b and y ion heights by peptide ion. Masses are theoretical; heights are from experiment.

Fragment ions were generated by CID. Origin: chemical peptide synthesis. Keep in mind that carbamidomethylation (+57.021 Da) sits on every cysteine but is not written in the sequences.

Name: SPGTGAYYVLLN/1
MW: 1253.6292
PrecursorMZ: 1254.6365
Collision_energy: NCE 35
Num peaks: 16
359.229 2 y_3
400.183 4 b_5
458.297 11 y_4
471.220 22 b_6
621.361 15 y_5
634.283 54 b_7
784.424 19 y_6
797.346 120 b_8
855.461 6 y_7
896.415 502 b_9
912.483 10 y_8
1009.499 542 b_10
1013.530 18 y_9
1070.552 88 y_10
1122.583 999 b_11
1167.604 19 y_11

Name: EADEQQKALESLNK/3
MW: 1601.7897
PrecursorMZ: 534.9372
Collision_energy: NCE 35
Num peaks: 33
201.087 10 b_2
231.140 3 y_4^2
261.156 62 y_2
295.661 41 y_5^2
316.114 7 b_3
352.203 150 y_6^2
374.240 100 y_3
387.721 62 y_7^2
415.188 8 b_7^2
445.157 14 b_4
450.707 32 b_8^2
451.769 189 y_8^2
461.272 390 y_4
507.249 82 b_9^2
515.798 159 y_9^2
571.770 77 b_10^2
573.215 41 b_5
579.828 124 y_10^2
590.314 999 y_5
615.286 7 b_11^2
644.349 48 y_11^2
671.828 5 b_12^2
701.862 154 y_12^2
703.398 513 y_6
728.849 6 b_13^2
737.381 8 y_13^2
774.436 105 y_7
829.369 2 b_7
900.406 8 b_8
902.531 1 y_8
1013.490 2 b_9
1030.589 1 y_9
1229.564 1 b_11

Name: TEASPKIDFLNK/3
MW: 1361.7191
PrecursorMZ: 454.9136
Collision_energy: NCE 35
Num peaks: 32
131.081 1 y_2^2
147.113 1 y_1
231.098 137 b_2
261.156 4 y_2
261.158 4 y_4^2
302.135 12 b_3
307.661 2 b_6^2
318.671 1 y_5^2
364.203 3 b_7^2
374.240 5 y_3
375.213 11 y_6^2
389.167 4 b_4
421.716 9 b_8^2
439.261 4 y_7^2
486.219 2 b_5
487.787 47 y_8^2
495.251 2 b_9^2
521.308 19 y_4
531.303 111 y_9^2
551.793 3 b_10^2
566.822 999 y_10^2
608.814 2 b_11^2
614.314 7 b_6
631.343 102 y_11^2
636.335 15 y_5
727.398 1 b_7
749.419 8 y_6
842.425 1 b_8
877.514 1 y_7
974.567 2 y_8
989.494 1 b_9
1102.578 1 b_10

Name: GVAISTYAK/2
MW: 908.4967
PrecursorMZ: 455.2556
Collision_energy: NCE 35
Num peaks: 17
147.113 8 y_1
157.097 195 b_2
218.150 16 y_2
228.134 219 b_3
285.150 1 y_5^2
341.218 266 b_4
377.211 171 y_7^2
381.213 30 y_3
426.745 6 y_8^2
428.250 70 b_5
482.261 110 y_4
529.298 23 b_6
569.293 654 y_5
682.377 365 y_6
692.361 15 b_7
753.414 999 y_7
763.398 30 b_8

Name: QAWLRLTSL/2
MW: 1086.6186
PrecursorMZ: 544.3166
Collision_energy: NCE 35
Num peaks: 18
200.103 209 b_2
219.134 999 y_2
320.182 319 y_3
386.182 267 b_3
433.266 241 y_4
435.253 183 b_7^2
444.769 310 y_7^2
478.769 300 b_8^2
480.287 41 y_8^2
499.266 146 b_4
589.367 794 y_5
655.367 81 b_5
702.451 623 y_6
768.452 157 b_6
869.499 526 b_7
888.530 610 y_7
956.531 25 b_8
959.567 18 y_8

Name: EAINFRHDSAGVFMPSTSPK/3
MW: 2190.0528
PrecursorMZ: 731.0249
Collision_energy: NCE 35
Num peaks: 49
244.166 19 y_2
308.669 25 y_6^2
314.171 9 b_3
331.198 15 y_3
366.195 2 b_6^2
374.189 9 y_7^2
428.214 10 b_4
432.245 11 y_4
434.725 15 b_7^2
447.723 12 y_8^2
492.238 106 b_8^2
519.277 21 y_5
525.768 3 y_10^2
535.754 103 b_9^2
561.287 9 y_11^2
571.273 198 b_10^2
575.282 7 b_5
599.784 302 b_11^2
616.330 565 y_6
649.318 999 b_12^2
662.316 5 y_13^2
722.852 187 b_13^2
731.383 1 b_6
747.371 336 y_7
788.372 345 b_14^2
808.896 70 y_15^2
836.899 10 b_15^2
868.442 29 b_7
880.415 22 b_16^2
882.430 109 y_16^2
894.439 913 y_8
930.939 20 b_17^2
939.452 253 y_17^2
983.469 30 b_8
993.507 84 y_9
995.994 145 y_18^2
1022.981 13 b_19^2
1031.512 6 y_19^2
1050.529 280 y_10
1070.501 4 b_9
1121.566 76 y_11
1141.538 14 b_10
1198.560 16 b_11
1208.598 105 y_12
1297.628 25 b_12
1323.625 10 y_13
1444.697 3 b_13
1460.684 2 y_14
1575.737 6 b_14

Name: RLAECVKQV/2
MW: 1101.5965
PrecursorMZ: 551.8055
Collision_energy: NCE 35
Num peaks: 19
246.145 108 y_2
270.192 7 b_2
315.655 1 b_5^2
317.173 2 y_5^2
341.230 20 b_3
365.189 1 b_6^2
374.240 82 y_3
417.213 1 y_7^2
429.237 17 b_7^2
470.272 95 b_4
473.308 15 y_4
493.266 835 b_8^2
630.303 60 b_5
633.339 32 y_5
729.371 359 b_6
762.381 4 y_6
833.419 5 y_7
857.466 999 b_7
946.503 9 y_8

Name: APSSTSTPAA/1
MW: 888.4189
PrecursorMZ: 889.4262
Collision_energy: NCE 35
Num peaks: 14
256.129 8 b_3
258.145 55 y_3
343.161 31 b_4
359.193 75 y_4
444.209 168 b_5
446.225 28 y_5
531.241 105 b_6
547.272 27 y_6
632.289 999 b_7
634.304 67 y_7
721.336 24 y_8
729.341 25 b_8
800.378 347 b_9
818.389 70 y_9